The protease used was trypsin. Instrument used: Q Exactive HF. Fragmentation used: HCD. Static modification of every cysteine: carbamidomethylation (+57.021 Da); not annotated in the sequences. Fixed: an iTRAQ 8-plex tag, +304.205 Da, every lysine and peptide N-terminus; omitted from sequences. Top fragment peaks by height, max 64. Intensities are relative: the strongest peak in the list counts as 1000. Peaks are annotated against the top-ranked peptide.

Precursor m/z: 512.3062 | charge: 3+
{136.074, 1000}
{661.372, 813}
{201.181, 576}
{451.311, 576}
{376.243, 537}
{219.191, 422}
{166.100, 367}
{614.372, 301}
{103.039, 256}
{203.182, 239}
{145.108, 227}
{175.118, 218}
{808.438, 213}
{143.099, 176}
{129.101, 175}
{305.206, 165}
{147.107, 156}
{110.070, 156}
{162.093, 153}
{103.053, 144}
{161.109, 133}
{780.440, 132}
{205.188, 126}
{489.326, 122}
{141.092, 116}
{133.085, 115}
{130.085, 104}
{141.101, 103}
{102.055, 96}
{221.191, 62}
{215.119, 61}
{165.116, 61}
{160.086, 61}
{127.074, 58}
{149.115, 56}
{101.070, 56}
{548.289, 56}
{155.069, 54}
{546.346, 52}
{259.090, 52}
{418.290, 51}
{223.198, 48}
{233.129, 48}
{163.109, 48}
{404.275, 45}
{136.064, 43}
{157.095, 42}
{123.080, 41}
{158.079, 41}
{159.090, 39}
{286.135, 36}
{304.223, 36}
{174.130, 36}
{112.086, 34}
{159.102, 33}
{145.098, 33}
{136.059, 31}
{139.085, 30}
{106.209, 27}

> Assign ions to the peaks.
451.311 y1 +K
614.372 y2 +Y
376.243 b1 +A
489.326 b2 +L
546.346 b3 +G
661.372 b4 +D
808.438 b5 +F
780.440 a5
286.135 internal-LGD
136.074 imm. Y
305.206 cleaved tag

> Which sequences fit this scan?
ALGDFIYK
Assignment confidence: firm, 99%